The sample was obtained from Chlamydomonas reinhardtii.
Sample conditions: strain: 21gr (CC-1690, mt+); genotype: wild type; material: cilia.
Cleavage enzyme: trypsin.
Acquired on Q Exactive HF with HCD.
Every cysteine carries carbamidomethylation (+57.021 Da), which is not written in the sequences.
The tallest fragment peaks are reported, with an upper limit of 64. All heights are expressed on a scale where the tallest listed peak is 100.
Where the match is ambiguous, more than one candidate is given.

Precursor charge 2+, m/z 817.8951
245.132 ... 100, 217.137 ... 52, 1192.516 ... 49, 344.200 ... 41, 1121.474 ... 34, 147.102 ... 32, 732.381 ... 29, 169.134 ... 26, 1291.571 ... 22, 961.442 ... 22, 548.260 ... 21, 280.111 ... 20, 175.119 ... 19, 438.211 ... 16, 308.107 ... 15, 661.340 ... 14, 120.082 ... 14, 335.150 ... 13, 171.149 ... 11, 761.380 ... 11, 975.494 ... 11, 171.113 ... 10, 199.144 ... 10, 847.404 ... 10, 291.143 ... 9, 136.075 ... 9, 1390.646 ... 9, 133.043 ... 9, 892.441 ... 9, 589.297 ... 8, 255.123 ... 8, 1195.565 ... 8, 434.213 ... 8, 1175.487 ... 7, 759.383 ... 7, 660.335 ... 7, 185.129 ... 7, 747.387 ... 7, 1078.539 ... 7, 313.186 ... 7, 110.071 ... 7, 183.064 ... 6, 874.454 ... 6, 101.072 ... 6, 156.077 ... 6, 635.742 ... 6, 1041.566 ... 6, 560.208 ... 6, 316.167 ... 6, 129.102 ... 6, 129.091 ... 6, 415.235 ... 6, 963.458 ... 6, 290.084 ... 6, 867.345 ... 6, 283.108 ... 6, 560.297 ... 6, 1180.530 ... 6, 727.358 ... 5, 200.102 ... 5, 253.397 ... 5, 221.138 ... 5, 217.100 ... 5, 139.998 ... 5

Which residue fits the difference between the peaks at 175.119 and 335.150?
With a residue mass of 160.031, cysteine (C) with carbamidomethylation matches the gap of 160.031.

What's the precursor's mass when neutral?
1633.776 Da, the result of (m/z minus 1.00728) times 2.

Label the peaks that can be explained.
[(175.119, "y1 +R"), (335.150, "y2 +C"), (434.213, "y3 +V"), (548.260, "y4 +N"), (661.340, "y5 +I"), (732.381, "y6 +A"), (847.404, "y7 +D"), (961.442, "y8 +N"), (1121.474, "y9 +C"), (1192.516, "y10 +A"), (1291.571, "y11 +V"), (1390.646, "y12 +V"), (245.132, "b2 +LM"), (344.200, "b3 +V"), (1175.487, "y10-NH3"), (217.137, "a2"), (171.113, "int VA"), (171.149, "int VV-CO"), (185.129, "int AI"), (199.144, "int VV"), (133.043, "imm C(cam)")]

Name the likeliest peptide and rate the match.
  LMVVACNDAINVCR [99%]

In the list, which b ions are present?
b2 and b3.

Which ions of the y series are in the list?
y1, y2, y3, y4, y5, y6, y7, y8, y9, y10, y11 and y12.

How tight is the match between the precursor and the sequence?
The mass error is +1.1 ppm, as the calculated m/z is 817.8942.

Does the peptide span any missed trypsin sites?
No missed cleavages.